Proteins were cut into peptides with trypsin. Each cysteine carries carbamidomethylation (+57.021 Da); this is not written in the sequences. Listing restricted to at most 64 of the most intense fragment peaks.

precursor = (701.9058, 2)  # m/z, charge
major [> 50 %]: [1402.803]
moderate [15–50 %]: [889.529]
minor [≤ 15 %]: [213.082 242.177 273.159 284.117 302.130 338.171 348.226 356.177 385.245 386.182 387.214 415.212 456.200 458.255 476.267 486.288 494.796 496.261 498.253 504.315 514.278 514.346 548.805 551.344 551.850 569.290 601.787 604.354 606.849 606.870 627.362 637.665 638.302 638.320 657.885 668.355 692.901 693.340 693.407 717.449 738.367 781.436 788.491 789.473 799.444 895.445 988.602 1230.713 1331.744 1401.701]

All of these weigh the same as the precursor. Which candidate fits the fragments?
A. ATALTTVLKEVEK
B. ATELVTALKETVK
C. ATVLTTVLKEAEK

ATELVTALKETVK (B). Matched ions (b and y): 2 for A, 12 for B and 3 for C.

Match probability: 99%
Ions assigned:
284.117 → b3-H2O
302.130 → b3
415.212 → b4
458.255 → y4-H2O
476.267 → y4
486.288 → y9-NH3 2+
494.796 → y9 2+
514.278 → b5
551.344 → y10 2+
604.354 → y5
606.870 → y11-H2O 2+
657.885 → y12-NH3 2+
668.355 → b7-H2O
692.901 → precursor-H2O 2+
693.407 → precursor-NH3 2+
717.449 → y6
781.436 → b8-H2O
788.491 → y7
799.444 → b8
889.529 → y8
988.602 → y9
1230.713 → y11
1331.744 → y12
1402.803 → precursor